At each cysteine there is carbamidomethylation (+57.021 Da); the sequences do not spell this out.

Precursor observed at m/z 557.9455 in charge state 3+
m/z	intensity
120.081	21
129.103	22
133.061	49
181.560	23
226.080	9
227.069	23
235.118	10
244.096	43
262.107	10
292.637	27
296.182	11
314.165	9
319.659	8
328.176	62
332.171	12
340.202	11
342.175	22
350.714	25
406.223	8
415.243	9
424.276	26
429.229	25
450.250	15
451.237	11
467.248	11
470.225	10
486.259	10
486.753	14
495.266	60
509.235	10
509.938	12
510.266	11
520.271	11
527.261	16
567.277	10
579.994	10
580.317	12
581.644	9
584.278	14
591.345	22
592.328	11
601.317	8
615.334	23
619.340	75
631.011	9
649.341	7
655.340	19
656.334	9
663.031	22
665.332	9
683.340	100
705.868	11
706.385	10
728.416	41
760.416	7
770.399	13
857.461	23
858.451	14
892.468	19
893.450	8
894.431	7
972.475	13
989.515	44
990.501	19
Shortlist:
- KGM[+15.9949]HGGVPGGKQFIEN (confidence 0.90)
Modifications: oxidation on M3 | Elemental formula: C72H114N22O22S | Calculated mass: 1670.8199 Da | Share of listed intensity explained: 54% | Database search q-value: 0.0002 | Protein: Extracellular glycoprotein lacritin (LACRT, Q9GZZ8) | Protein's organism: Homo sapiens
Ion assignments: 683.340 b7, 619.340 b7-CH4SO, 495.266 y9++, 133.061 y1, 989.515 y9, 244.096 y2-H2O, 292.637 b6++, 615.334 internal PGGKQF, 342.175 b7++, 120.081 F immonium, 655.340 a7, 892.468 y8, 486.753 y9-NH3++, 584.278 b6, 770.399 b15++, 972.475 y9-NH3, 340.202 internal PGGK, 520.271 b6-CH4SO, 705.868 b14++, 262.107 y2, 567.277 b12-NH3++, 470.225 b4, 509.235 b5-H2O, 486.259 y9-H2O++, 665.332 b7-H2O, 406.223 b4-CH4SO, 649.341 b13++, 894.431 b10, 760.416 y6-H2O

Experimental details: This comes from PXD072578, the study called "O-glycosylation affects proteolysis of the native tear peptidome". The origin of the sample is Homo sapiens. Sample details: material: tear fluid; extract: endogenous peptides (10 kDa filtrate). Protease: none. Fragmentation by HCD; spectra measured on Orbitrap Eclipse.